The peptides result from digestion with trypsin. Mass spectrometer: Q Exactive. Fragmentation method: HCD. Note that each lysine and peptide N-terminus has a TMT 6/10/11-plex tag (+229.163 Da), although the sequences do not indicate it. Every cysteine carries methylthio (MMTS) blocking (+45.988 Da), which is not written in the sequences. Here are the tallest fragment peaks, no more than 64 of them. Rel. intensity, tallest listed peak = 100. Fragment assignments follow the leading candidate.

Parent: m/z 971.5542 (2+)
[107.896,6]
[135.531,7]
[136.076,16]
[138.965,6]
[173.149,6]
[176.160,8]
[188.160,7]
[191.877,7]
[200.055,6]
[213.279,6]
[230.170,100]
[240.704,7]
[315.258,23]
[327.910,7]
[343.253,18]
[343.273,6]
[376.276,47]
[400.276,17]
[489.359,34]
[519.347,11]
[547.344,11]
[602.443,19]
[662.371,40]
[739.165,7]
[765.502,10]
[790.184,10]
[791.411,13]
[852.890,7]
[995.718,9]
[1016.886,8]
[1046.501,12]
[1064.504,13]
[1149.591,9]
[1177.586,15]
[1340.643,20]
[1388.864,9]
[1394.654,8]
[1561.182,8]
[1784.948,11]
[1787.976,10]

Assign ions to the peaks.
136.076 is imm(Y), 230.170 is cleaved tag, 315.258 is a1, 343.253 is b1, 376.276 is y1, 400.276 is b2, 489.359 is y2, 519.347 is a3, 547.344 is b3, 602.443 is y3, 662.371 is b4, 765.502 is y4, 791.411 is b5, 1046.501 is b8-H2O, 1064.504 is b8, 1149.591 is a9, 1177.586 is b9, 1340.643 is b10

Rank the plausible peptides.
LGFDEEGSLYILK - 0.99

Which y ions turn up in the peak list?
y1, y2, y3 and y4.

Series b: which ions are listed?
b1, b2, b3, b4, b5, b8, b9 and b10.